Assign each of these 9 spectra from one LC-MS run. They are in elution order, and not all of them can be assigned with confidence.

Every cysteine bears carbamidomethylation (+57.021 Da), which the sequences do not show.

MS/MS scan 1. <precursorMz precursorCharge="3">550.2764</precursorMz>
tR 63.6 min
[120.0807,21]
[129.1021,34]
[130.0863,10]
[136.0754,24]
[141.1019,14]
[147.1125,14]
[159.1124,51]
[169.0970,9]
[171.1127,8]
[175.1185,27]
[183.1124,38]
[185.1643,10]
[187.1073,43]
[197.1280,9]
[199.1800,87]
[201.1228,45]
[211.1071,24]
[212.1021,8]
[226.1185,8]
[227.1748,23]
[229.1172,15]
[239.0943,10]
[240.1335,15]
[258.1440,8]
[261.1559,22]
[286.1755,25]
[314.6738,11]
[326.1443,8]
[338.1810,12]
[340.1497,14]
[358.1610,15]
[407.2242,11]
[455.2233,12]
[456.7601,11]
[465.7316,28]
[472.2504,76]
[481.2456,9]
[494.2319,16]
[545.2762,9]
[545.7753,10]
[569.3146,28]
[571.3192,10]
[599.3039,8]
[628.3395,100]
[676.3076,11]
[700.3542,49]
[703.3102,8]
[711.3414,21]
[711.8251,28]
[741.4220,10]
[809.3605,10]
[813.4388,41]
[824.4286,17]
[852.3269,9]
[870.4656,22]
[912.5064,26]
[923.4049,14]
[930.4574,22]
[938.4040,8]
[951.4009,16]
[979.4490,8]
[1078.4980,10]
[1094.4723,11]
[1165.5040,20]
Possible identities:
1. LIASVADDEAAVPNNK, carrying a sodium ion in place of a proton (+21.982 Da) at an undetermined site	high, 90%
Protein's organism: Mus musculus
Annotated peaks: 129.10 = y1-H2O, 130.09 = y1-NH3, 147.11 = y1, 199.18 = a2, 227.17 = b2, 240.13 = int(ASV-H2O), 258.14 = int(ASV), 261.16 = y2, 326.14 = int(PNN), 455.22 = y4-NH3, 472.25 = y4, 571.32 = y5, 676.31 = y13++, 703.31 = y14-NH3++, 711.83 = y14++, 979.45 = y9, 1078.50 = b11, 1094.47 = y10, 1165.50 = y11

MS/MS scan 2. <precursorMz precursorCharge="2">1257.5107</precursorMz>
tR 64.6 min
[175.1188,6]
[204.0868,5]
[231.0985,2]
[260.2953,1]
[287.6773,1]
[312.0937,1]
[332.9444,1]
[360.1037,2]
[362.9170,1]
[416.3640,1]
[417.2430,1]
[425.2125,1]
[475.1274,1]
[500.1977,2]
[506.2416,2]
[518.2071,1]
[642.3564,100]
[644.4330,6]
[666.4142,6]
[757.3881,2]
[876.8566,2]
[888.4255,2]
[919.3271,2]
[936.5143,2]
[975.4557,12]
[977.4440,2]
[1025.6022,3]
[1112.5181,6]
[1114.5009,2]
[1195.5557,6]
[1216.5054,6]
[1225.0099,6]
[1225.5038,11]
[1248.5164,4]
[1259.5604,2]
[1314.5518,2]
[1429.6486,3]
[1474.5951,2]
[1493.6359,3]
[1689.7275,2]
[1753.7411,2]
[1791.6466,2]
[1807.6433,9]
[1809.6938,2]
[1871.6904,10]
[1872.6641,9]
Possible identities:
1. ASETEEN(deam)GSDSFM(ox)HSMDPQLER	low, 55%
2. ASETEENGSDSFM(ox)HSMDPQLER at M+1	very low, 35%
Protein's organism: Mus musculus
Annotated peaks, assuming the first: 175.12 = y1, 231.10 = int(ET), 417.24 = y3, 500.20 = b5-H2O, 518.21 = b5, 642.36 = y5, 757.39 = y6, 876.86 = y15++, 888.43 = y7, 975.46 = y8, 1112.52 = y9, 1195.56 = y10-CH4SO, 1225.50 = precursor-CH4SO++, 1248.52 = precursor-H2O++, 1259.56 = y10, 1429.65 = y12-CH4SO, 1493.64 = y12, 1872.66 = b17

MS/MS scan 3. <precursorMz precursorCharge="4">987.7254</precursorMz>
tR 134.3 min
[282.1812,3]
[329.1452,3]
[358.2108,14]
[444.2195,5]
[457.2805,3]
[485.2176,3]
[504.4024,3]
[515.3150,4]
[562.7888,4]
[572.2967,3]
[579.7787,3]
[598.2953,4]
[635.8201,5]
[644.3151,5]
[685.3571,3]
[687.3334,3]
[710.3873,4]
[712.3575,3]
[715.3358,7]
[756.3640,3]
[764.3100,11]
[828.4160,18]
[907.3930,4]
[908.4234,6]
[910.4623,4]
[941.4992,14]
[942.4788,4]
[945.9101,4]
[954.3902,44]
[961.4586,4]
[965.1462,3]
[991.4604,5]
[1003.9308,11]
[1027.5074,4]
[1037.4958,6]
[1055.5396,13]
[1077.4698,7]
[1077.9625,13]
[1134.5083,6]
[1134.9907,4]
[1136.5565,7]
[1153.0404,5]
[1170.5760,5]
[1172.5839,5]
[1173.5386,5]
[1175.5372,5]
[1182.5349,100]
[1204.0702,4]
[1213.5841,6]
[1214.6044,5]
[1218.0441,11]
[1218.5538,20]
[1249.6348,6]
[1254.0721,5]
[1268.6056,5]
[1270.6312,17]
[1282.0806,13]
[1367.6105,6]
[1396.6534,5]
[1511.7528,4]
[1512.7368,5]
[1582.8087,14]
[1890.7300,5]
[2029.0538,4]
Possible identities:
1. ARDETAALLNSAGLGAAPLFVPPADCSSSDRCEELER at M+2	high, 90%
Share of listed intensity explained: 69% | Cleavages seen: 13 of 36 | Protein's organism: Mus musculus
Annotated peaks: 282.18 = int(APL), 358.21 = int(PLF), 457.28 = int(PLFV), 562.79 = b11-H2O++, 598.30 = b12-H2O++, 635.82 = b13++, 712.36 = b15-NH3++, 715.34 = b7, 764.31 = y12++, 828.42 = b8, 941.50 = b9, 954.39 = y16++, 991.46 = y7, 1003.93 = y17++, 1055.54 = b10, 1077.47 = y18++, 1077.96 = y18++ isotope, 1173.54 = y20-H2O++, 1182.53 = y20++, 1218.04 = y21++, 1218.55 = y21++ isotope, 1270.63 = b13, 1282.08 = y23++, 1511.75 = b16, 1582.81 = b17, 1890.73 = y16-NH3

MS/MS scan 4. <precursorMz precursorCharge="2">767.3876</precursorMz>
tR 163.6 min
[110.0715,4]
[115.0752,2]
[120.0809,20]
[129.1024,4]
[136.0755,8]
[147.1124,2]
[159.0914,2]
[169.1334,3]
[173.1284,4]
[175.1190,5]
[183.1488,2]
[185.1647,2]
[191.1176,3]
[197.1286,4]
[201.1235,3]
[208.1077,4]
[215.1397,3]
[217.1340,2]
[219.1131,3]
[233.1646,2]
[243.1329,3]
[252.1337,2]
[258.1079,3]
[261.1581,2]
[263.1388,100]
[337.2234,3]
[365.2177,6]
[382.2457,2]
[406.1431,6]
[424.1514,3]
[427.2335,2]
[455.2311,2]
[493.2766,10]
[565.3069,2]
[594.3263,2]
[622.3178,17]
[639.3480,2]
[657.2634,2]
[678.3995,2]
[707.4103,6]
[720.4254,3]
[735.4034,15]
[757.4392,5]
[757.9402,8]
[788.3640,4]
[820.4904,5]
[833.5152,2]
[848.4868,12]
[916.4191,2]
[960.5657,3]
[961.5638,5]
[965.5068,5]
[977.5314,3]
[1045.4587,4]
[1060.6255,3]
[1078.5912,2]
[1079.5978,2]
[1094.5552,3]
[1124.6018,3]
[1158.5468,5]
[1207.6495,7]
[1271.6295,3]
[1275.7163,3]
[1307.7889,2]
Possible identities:
1. EFM(ox)PPGLQELIPF	very high, 99%
Share of listed intensity explained: 53% | Cleavages seen: 6 of 12 | Protein's organism: Mus musculus
Annotated peaks: 120.08 = imm. F, 215.14 = int(EL-CO), 243.13 = int(EL), 252.13 = int(PPG), 258.11 = int(QE), 263.14 = y2, 365.22 = int(PPGL), 406.14 = b3-H2O, 424.15 = b3, 493.28 = int(PPGLQ), 622.32 = int(PPGLQE), 657.26 = b6-H2O, 788.36 = b7, 916.42 = b8, 1045.46 = b9, 1094.56 = b10-CH4SO, 1158.55 = b10, 1271.63 = b11

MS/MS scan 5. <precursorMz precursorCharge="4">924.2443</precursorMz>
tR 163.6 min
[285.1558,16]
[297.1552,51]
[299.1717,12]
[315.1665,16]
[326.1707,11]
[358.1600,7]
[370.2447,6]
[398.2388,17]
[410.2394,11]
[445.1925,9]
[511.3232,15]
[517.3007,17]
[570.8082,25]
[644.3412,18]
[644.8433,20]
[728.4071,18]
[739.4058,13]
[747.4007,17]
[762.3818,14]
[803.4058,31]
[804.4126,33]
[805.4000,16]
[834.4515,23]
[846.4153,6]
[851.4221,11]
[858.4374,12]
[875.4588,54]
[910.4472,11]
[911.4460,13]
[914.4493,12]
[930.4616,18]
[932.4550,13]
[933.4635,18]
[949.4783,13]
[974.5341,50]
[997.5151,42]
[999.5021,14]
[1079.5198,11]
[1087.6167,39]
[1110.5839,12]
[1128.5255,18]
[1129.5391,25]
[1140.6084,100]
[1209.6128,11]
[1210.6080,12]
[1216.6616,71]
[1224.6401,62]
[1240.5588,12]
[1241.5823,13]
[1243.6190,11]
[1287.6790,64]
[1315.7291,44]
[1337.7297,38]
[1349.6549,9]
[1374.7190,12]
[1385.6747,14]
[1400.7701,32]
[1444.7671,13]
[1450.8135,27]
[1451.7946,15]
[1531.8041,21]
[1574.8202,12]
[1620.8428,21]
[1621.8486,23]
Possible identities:
1. NLSIEDPVEAIHLGSLIAAQGYIFPISDHVLTMK at M+2	low, 60%
Annotated peaks: 297.16 = b3-H2O, 315.17 = b3, 326.17 = int(PVE), 358.16 = int(IED), 410.24 = b4-H2O, 445.19 = int(SIED), 570.81 = y10++, 644.34 = y11++, 644.84 = y11++ isotope, 728.41 = y6, 851.42 = b8-NH3, 930.46 = y8, 1140.61 = y10, 1287.68 = y11, 1400.77 = y12, 1620.84 = y14, 1621.85 = y14 isotope

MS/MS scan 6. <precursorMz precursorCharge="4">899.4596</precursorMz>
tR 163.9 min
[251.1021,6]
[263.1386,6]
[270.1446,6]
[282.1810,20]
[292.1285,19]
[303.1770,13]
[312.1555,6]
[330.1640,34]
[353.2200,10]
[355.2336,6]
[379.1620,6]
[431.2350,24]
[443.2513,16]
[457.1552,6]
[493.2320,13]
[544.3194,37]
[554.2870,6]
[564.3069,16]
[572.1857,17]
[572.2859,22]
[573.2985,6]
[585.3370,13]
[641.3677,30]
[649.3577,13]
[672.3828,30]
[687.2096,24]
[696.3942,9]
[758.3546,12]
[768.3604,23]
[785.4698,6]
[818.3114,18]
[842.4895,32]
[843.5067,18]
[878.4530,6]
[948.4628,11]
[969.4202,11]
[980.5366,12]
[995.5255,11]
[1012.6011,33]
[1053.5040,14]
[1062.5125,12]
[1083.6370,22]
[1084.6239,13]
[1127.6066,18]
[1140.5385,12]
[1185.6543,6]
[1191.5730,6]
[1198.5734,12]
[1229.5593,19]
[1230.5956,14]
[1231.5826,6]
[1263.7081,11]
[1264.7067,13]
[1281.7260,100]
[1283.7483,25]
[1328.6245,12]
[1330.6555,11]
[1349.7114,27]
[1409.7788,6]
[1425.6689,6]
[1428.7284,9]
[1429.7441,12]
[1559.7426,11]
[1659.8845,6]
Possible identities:
1. SIELEWDGPMAVTEYVISYQPTALGGLQLQQR at M+2	very high, 99%
Share of listed intensity explained: 54% | Cleavages seen: 16 of 31 | Protein's organism: Mus musculus
Annotated peaks: 251.10 = int(SY), 263.14 = int(YV), 270.14 = int(PTA), 292.13 = int(YQ), 303.18 = y2, 312.16 = b3-H2O, 330.16 = b3, 355.23 = int(LQL), 379.16 = int(SYQ), 431.24 = y3, 443.25 = b4, 493.23 = int(VTEY), 544.32 = y4, 554.29 = b5-H2O, 572.29 = b5, 641.37 = y12++, 672.38 = y5, 696.39 = y13-H2O++, 785.47 = y6, 842.49 = y7, 1012.60 = y9, 1083.64 = y10, 1229.56 = b11, 1263.71 = y12-H2O, 1264.71 = y12-NH3, 1281.73 = y12, 1328.62 = b12, 1409.78 = y13, 1659.88 = y15

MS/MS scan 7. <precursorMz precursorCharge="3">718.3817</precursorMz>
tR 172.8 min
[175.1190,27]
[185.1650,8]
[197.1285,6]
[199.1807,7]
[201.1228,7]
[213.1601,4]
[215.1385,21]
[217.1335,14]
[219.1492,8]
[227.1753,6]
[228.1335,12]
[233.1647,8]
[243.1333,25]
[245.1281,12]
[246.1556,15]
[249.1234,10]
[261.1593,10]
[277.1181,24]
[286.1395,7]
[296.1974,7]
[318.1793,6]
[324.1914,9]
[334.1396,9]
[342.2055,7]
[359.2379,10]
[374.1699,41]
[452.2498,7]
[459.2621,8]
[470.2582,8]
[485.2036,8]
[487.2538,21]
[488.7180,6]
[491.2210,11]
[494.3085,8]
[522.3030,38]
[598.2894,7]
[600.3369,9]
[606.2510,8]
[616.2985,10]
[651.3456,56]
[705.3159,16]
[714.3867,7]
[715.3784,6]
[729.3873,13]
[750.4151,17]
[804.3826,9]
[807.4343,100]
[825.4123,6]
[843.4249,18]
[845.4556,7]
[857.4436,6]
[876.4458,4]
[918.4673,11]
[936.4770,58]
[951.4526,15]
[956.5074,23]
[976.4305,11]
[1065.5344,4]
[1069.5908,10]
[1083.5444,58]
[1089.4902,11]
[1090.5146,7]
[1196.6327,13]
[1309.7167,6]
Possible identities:
1. ELVQPFEILFEGVEYIAR at M+1	very high, 99%
Share of listed intensity explained: 79% | Cleavages seen: 15 of 17 | Protein's organism: Mus musculus
Annotated peaks: 175.12 = y1, 185.17 = int(LV-CO), 199.18 = int(IL-CO), 213.16 = int(LV), 215.14 = a2, 217.13 = int(PF-CO), 227.18 = int(IL), 228.13 = int(VQ), 233.16 = int(LF-CO), 243.13 = b2, 245.13 = int(PF), 246.16 = y2, 249.12 = int(FE-CO), 261.16 = int(LF), 277.12 = int(FE), 286.14 = int(EGV), 324.19 = b3-H2O, 334.14 = int(FEG), 342.21 = b3, 359.24 = y3, 374.17 = int(PFE), 452.25 = b4-H2O, 470.26 = b4, 487.25 = int(PFEI), 522.30 = y4, 600.34 = int(PFEIL), 651.35 = y5, 714.39 = b6, 750.42 = y6, 807.43 = y7, 825.41 = b7-H2O, 843.42 = b7, 918.47 = y8-H2O, 936.48 = y8, 956.51 = b8, 1065.53 = y9-H2O, 1069.59 = b9, 1083.54 = y9, 1196.63 = y10, 1309.72 = y11

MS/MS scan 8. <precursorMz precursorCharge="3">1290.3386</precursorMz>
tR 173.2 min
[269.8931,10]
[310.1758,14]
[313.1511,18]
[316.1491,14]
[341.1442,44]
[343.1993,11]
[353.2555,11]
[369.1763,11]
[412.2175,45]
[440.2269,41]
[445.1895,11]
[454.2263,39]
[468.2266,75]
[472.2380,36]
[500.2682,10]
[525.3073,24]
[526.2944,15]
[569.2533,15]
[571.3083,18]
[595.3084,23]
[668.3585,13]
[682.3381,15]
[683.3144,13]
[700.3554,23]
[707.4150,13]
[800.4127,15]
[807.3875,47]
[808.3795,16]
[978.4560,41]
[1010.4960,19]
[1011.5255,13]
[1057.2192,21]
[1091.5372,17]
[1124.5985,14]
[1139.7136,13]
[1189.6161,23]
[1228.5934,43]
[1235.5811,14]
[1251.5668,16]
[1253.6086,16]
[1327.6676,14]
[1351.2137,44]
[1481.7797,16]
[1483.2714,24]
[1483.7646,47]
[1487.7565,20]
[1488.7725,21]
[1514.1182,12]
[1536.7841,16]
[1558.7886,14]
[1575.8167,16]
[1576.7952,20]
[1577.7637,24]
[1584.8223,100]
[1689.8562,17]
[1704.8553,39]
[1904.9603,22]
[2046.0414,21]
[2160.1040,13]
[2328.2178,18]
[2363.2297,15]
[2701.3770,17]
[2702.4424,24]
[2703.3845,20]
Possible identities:
1. AALSEVEPPCIPYLGLILQDLTFVHLGNPDYIDGK at M+1	high, 90%
Share of listed intensity explained: 41% | Cleavages seen: 12 of 34 | Protein's organism: Mus musculus
Annotated peaks: 316.15 = int(SEV), 343.20 = b4, 445.19 = int(SEVE), 454.23 = b5-H2O, 468.23 = int(PPCI), 472.24 = b5, 571.31 = b6, 595.31 = y5, 682.34 = b7-H2O, 700.36 = b7, 807.39 = y7, 978.46 = y9, 1091.54 = y10, 1228.59 = y11, 1327.67 = y12, 1351.21 = y24++, 1575.82 = y28-H2O++, 1584.82 = y28++, 2328.22 = y21

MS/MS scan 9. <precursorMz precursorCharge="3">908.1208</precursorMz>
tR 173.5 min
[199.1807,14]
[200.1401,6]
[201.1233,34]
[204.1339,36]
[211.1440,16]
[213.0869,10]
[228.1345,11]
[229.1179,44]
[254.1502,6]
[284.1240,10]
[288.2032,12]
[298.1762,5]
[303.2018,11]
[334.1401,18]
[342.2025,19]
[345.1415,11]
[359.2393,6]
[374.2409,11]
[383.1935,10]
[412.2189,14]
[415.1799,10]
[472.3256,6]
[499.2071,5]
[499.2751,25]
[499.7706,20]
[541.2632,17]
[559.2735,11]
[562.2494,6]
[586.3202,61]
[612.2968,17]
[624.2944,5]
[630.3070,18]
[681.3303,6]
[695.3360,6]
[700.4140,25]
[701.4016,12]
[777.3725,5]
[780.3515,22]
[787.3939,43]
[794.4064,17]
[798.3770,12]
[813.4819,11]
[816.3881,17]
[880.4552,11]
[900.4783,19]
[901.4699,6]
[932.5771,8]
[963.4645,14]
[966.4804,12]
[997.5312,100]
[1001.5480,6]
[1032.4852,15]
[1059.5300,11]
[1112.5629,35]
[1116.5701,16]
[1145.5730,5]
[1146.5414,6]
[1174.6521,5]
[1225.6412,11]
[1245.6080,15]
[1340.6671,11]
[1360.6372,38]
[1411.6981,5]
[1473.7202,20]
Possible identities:
1. AASDLTAWFSLFADLDPLSNPDAVGK at M+1	very high, 99%
Share of listed intensity explained: 66% | Cleavages seen: 16 of 25 | Protein's organism: Mus musculus
Annotated peaks: 201.12 = int(SL), 204.13 = y2, 211.14 = int(PL), 213.09 = int(DP), 228.13 = int(AVG), 229.12 = int(DL), 284.12 = int(PDA), 298.18 = int(PLS), 303.20 = y3, 334.14 = int(FAD), 345.14 = b4, 374.24 = y4, 383.19 = int(PDAV), 412.22 = int(PLSN), 415.18 = int(ADLD), 499.28 = y10++, 541.26 = b6-H2O, 559.27 = b6, 586.32 = y6, 612.30 = b7-H2O, 624.29 = int(PLSNPD), 630.31 = b7, 787.39 = y8, 798.38 = b8-H2O, 816.39 = b8, 900.48 = y9, 963.46 = b9, 997.53 = y10, 1032.49 = b10-H2O, 1112.56 = y11, 1145.57 = b11-H2O, 1225.64 = y12, 1340.67 = y13, 1411.70 = y14

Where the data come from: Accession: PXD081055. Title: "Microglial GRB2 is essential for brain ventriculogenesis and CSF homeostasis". The biological source of the sample is Mus musculus. The study asks how loss of the adaptor protein GRB2 in microglia affects brain development and cerebrospinal fluid homeostasis. Whole brains from control (Grb2 fl/fl) mice and hydrocephalic mice with microglia-specific Grb2 deletion (Cx3cr1-Cre Grb2 fl/fl) were compared by label-free proteomics. The protease here was trypsin. Instrument and fragmentation method: Q Exactive Plus, HCD.